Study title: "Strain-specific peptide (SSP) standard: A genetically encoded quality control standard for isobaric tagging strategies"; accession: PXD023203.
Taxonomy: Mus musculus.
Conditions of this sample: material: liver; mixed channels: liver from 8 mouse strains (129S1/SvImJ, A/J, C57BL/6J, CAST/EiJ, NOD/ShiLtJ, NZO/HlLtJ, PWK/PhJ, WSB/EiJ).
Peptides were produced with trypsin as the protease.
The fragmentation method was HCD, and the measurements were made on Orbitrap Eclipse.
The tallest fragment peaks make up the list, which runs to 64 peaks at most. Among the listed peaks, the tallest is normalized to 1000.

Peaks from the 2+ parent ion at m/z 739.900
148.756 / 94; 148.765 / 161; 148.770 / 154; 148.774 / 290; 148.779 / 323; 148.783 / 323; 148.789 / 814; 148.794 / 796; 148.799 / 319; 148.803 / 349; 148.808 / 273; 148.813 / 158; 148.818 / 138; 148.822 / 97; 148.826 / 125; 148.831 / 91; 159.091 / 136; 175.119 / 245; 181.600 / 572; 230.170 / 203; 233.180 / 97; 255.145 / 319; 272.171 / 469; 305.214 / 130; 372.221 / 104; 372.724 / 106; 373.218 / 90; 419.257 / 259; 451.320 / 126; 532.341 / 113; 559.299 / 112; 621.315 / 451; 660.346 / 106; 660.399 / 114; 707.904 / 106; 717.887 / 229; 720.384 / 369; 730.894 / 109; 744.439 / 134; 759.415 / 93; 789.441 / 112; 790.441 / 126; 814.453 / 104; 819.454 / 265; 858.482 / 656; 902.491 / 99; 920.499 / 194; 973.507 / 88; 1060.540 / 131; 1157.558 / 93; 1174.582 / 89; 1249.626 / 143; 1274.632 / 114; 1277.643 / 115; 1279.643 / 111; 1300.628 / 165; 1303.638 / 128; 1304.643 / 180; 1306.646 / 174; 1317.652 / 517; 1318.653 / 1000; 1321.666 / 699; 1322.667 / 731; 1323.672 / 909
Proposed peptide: (tmtpro)-NSDVVTWTPR - 99%
Formula: C59[13C]7H104N16[15N]2O20
Calculated mass: 1477.7850 Da
Explained intensity: 27%
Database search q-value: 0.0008
Protein's organism: Mus musculus
Measured neutral mass: 1477.785 Da
Order not fixed by the main ion series: none
Marked peaks:
Imm-W 159.091
y1 175.119
y2-NH3 255.145
y2 272.171
whole tag 305.214
y3 373.218
b1 419.257
y4 559.299
b3 621.315
y5 660.346
b4 720.384
parent-H2O++ 730.894
y6 759.415
b5 819.454
y7 858.482
b6-H2O 902.491
b6 920.499
y8 973.507
y9 1060.540